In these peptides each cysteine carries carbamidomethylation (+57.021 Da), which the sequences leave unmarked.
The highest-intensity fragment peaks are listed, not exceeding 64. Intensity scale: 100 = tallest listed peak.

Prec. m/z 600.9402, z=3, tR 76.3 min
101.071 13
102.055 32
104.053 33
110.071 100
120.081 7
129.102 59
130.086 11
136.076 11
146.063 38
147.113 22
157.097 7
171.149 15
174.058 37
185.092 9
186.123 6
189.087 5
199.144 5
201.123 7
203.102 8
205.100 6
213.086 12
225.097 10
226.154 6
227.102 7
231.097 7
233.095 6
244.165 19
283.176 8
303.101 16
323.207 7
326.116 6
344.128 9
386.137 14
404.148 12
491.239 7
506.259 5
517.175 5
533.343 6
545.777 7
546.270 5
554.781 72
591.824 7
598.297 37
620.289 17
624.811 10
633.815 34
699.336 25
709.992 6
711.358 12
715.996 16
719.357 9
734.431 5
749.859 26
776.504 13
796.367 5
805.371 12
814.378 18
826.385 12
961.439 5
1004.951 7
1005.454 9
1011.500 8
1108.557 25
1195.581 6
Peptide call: [Acetyl]-METMASPGKDNYRMK (prob. 99%)
Calculated monoisotopic mass: 1799.8005 Da
Share of listed intensity explained: 67%
Bond coverage: 10 of 14
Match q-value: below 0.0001
Stretches of unproven order: G8-K9, N11-M14
Fragment assignments:
101.071 13 ?
102.055 32 imm E
104.053 33 imm M
110.071 100 ?
120.081 7 ?
129.102 59 y1-18
130.086 11 y1-17
136.076 11 imm Y
146.063 38 a1
147.113 22 y1
157.097 7 int(SP-28)
171.149 15 ?
174.058 37 b1
185.092 9 int(SP)
186.123 6 int(GK)
189.087 5 ?
199.144 5 ?
201.123 7 ?
203.102 8 int(ET-28)
205.100 6 int(TM-28)
213.086 12 int(ET-18)
225.097 10 ?
226.154 6 ?
227.102 7 ?
231.097 7 int(ET)
233.095 6 int(TM)
244.165 19 ?
283.176 8 int(PGK)
303.101 16 b2
323.207 7 ?
326.116 6 ?
344.128 9 ?
386.137 14 b3-18
404.148 12 b3
491.239 7 ?
506.259 5 y8^2+
517.175 5 b4-18
533.343 6 ?
545.777 7 y9-18^2+
546.270 5 y9-17^2+
554.781 72 y9^2+
591.824 7 ?
598.297 37 y10^2+
620.289 17 ?
624.811 10 y11-18^2+
633.815 34 y11^2+
699.336 25 y12^2+
709.992 6 ?
711.358 12 y5
715.996 16 ?
719.357 9 ?
734.431 5 ?
749.859 26 y13^2+
776.504 13 ?
796.367 5 ?
805.371 12 y14-18^2+
814.378 18 y14^2+
826.385 12 y6
961.439 5 ?
1004.951 7 ?
1005.454 9 ?
1011.500 8 y8
1108.557 25 y9
1195.581 6 y10

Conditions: Sampled organism(s): Homo sapiens. Protease used: trypsin. MS2 fragmentation method: HCD.